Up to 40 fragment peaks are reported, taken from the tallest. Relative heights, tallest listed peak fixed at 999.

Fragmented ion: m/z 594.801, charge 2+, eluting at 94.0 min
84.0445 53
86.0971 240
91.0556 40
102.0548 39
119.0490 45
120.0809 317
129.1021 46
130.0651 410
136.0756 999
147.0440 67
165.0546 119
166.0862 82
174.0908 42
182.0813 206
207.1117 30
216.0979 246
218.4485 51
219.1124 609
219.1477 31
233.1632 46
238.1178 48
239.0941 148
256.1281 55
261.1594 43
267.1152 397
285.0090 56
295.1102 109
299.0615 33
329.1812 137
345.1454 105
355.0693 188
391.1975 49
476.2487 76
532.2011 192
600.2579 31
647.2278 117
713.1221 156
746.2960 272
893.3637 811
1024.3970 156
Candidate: SQIFIGPTYY [confident]
Modifications: none; Molecular formula: C58H81N11O16; Intensity explained: 36%; Cleavages seen: 6 of 9; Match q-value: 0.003; From protein: DNA-directed RNA polymerase II subunit RPB2 (POLR2B, P30876); Protein's organism: Homo sapiens; Measured neutral mass: 1187.587 Da
What each peak is: imm Q-NH3 = 84.0445, imm L/I = 86.0971, imm F = 120.0809, imm Y = 136.0756, y1 = 182.0813, b2 = 216.0979, internal GPT-H2O = 238.1178, internal GPT = 256.1281, b3 = 329.1812, y2 = 345.1454, b4 = 476.2487, y5 = 600.2579

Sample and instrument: The specimen is from Homo sapiens. Sample details: extract: MHC class I immunoprecipitated peptides. Keep in mind that nobody digested this sample with a protease before measuring it. Instrument = orbitrap.